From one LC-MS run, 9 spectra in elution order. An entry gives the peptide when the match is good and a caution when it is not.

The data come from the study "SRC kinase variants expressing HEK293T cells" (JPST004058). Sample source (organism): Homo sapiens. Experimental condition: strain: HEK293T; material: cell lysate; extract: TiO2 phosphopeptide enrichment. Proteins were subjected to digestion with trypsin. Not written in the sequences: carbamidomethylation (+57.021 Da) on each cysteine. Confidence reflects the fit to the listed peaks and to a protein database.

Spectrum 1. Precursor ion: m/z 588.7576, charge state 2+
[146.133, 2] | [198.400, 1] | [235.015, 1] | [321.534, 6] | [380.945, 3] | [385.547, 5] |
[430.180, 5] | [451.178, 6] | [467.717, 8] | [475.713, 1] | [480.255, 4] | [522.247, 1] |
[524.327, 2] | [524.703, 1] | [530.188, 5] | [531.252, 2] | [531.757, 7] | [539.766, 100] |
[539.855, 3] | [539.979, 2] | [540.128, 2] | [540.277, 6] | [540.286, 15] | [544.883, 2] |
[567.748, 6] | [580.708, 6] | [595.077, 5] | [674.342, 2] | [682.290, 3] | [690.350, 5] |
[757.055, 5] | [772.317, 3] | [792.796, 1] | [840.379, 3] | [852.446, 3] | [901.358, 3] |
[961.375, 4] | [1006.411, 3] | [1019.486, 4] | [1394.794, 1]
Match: unknown

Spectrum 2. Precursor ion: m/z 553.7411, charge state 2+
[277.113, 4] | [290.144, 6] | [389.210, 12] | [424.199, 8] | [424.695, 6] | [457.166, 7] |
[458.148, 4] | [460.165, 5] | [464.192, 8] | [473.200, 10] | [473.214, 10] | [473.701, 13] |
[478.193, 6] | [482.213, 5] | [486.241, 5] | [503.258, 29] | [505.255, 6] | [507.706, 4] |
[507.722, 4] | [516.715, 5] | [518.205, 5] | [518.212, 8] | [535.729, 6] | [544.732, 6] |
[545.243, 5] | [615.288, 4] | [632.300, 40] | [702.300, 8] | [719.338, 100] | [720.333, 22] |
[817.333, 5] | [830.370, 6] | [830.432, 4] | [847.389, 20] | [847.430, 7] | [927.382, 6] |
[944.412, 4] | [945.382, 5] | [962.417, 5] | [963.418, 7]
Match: not identified

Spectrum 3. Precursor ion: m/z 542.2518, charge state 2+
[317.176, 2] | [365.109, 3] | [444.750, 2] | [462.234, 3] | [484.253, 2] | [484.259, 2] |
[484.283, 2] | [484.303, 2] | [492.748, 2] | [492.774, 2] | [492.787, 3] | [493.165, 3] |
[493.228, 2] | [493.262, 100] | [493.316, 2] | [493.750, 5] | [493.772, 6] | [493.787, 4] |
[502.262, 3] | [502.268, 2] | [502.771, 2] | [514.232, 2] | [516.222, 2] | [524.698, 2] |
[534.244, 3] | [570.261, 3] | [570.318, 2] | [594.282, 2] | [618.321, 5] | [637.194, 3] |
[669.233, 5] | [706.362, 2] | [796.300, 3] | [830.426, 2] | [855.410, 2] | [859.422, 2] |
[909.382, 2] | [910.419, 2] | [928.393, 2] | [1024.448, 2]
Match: RAAS[Phospho]SDQLR, 60%
What each peak is: 493.262: p-98^2+, 618.321: y5, 796.300: b7, 570.261: b6-98, 909.382: b8

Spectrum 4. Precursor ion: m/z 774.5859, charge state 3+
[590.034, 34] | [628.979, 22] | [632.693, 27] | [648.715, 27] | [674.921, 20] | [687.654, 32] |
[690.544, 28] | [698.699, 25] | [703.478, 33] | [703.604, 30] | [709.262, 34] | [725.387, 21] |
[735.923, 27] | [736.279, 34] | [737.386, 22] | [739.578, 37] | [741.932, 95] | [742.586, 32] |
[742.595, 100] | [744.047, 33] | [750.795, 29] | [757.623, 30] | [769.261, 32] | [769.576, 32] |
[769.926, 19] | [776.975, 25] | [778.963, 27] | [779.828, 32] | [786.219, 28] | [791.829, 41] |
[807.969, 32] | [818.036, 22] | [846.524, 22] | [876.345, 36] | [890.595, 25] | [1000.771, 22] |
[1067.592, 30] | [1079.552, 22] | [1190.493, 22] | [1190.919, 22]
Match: no confident match

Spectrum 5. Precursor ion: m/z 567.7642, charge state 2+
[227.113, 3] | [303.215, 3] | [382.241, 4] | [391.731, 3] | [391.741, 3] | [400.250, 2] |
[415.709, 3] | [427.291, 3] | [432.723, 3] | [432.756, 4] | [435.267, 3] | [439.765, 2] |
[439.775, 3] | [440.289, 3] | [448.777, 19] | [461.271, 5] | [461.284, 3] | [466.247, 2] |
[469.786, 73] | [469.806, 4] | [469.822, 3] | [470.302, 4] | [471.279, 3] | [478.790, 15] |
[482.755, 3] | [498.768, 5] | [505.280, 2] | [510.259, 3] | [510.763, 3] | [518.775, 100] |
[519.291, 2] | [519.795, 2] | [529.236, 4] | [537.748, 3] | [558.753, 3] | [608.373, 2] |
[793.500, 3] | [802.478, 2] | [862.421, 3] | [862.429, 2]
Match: S[Phospho]RSIS[Phospho]LRR, 30%; alternatively SRS[Phospho]IS[Phospho]LRR, 25%; alternatively S[Phospho]RS[Phospho]ISLRR, 20%
What each peak is for the leading candidate: 518.775: p-98^2+, 558.753: p-18^2+, 435.267: y7-98^2+, 862.429: b7-98

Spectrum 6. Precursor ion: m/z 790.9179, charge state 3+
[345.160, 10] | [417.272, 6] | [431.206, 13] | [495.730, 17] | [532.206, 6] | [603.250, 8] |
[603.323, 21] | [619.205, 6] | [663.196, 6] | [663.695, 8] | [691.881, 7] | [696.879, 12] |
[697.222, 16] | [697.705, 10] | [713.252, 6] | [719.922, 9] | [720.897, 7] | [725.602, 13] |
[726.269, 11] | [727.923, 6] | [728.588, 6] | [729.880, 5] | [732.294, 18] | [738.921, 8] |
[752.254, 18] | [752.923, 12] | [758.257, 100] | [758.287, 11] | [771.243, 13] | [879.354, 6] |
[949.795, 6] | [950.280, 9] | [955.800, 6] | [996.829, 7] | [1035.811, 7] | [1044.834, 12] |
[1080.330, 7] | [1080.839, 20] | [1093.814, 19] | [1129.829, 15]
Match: no confident match

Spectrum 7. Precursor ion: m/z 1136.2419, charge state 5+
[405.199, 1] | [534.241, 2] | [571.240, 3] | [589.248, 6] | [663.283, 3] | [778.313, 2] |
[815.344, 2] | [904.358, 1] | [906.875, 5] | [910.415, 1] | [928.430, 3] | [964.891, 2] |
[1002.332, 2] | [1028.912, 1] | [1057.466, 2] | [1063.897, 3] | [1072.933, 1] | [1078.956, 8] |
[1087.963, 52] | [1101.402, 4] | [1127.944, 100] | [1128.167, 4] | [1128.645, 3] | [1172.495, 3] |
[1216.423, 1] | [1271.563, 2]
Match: no peptide assigned

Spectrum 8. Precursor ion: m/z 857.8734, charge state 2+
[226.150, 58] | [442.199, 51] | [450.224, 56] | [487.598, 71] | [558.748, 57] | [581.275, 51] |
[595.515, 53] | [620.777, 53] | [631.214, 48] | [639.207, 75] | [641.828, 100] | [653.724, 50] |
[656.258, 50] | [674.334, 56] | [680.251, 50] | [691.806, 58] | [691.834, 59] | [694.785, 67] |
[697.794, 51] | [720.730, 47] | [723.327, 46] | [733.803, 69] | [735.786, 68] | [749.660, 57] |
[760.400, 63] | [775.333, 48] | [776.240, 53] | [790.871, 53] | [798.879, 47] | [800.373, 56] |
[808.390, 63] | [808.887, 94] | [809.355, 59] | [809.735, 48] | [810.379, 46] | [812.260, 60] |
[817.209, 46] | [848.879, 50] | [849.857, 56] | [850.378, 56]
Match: no confident match

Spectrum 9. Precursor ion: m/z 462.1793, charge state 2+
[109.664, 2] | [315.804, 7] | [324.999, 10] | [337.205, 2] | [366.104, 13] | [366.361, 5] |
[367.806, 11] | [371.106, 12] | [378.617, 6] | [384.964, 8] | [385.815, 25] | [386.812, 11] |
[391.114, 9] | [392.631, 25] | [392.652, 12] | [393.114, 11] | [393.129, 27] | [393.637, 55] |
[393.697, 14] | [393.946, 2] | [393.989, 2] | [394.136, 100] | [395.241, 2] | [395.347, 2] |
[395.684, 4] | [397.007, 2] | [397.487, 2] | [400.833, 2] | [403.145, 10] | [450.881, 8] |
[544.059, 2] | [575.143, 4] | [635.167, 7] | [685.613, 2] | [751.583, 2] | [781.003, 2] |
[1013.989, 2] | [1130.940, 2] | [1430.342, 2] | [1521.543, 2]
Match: unidentified